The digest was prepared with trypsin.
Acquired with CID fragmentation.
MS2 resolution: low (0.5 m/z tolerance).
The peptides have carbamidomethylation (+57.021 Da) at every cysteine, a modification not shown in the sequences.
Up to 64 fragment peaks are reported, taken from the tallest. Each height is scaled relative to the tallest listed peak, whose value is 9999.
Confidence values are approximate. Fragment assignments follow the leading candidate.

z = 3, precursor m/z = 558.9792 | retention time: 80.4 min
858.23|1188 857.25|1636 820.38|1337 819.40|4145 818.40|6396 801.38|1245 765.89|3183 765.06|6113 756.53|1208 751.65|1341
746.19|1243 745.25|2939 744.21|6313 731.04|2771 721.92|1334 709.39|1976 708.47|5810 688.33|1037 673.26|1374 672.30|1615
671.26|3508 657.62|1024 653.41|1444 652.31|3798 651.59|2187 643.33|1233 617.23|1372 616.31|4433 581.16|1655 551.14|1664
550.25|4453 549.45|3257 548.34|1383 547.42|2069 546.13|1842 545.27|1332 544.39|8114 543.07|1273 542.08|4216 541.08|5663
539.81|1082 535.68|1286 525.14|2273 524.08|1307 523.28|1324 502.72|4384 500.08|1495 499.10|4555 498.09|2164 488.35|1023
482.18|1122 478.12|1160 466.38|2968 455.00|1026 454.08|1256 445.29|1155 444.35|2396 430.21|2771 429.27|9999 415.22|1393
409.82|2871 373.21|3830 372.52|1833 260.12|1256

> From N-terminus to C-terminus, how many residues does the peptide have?
15 residues in total.

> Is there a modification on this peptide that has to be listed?
Negative.

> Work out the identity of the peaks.
260.12 -> y2+ +LK, 373.21 -> y3+ +L, 444.35 -> y4+ +A, 671.26 -> y6+ +NI, 818.40 -> y7+ +F, 409.82 -> y7++, 466.38 -> y8++ +L, 581.16 -> b6+, 744.21 -> b7+ +Y, 372.52 -> b7++, 857.25 -> b8+ +L, 429.27 -> b8++, 502.72 -> b9++ +F, 616.31 -> b11++ +NI, 652.31 -> b12++ +A, 708.47 -> b13++ +L, 765.06 -> b14++ +L, 672.30 -> y6+ iso1, 745.25 -> b7+ iso1, 819.40 -> y7+ iso1

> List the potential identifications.
  HDSIAGYLFNIALLK - near certain